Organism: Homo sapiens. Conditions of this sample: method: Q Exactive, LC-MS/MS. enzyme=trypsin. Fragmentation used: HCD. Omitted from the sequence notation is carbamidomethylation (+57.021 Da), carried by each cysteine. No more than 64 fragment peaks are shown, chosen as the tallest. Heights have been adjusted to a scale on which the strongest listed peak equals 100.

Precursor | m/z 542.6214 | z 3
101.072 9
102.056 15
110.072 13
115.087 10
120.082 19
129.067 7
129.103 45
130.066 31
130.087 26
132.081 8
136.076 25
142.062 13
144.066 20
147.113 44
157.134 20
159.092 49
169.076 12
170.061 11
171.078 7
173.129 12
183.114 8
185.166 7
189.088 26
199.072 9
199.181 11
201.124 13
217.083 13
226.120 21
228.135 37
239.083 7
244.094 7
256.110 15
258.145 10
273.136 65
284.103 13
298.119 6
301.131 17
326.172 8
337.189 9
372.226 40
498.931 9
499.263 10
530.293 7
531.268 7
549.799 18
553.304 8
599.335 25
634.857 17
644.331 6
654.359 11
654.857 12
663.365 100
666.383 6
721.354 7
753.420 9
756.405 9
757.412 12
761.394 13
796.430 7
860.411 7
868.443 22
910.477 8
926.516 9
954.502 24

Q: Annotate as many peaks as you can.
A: y(1) +K 147.113, y(3) +PQ 372.226, y(5) +GT 530.293, y(10) 2+ 549.799, y(11) 2+ +V 599.335, y(12) 2+ +A 634.857, y(13) 2+ +G 663.365, y(14) 2+ +W 756.405, b(2) +NW 301.131, y(1)-H2O 129.103, y(1)-NH3 130.087, y(2)-NH3 258.145, y(4)-H2O 2+ 228.135, y(13)-H2O 2+ 654.359, y(13)-NH3 2+ 654.857, b(2)-NH3 284.103, a(2) 273.136, internal GA 129.067, internal PQ 226.120, Imm-Q 101.072, Imm-E 102.056, Imm-W 159.092

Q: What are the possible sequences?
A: NWGAVVRSPEGTPQK
Estimated confidence: confident, 99%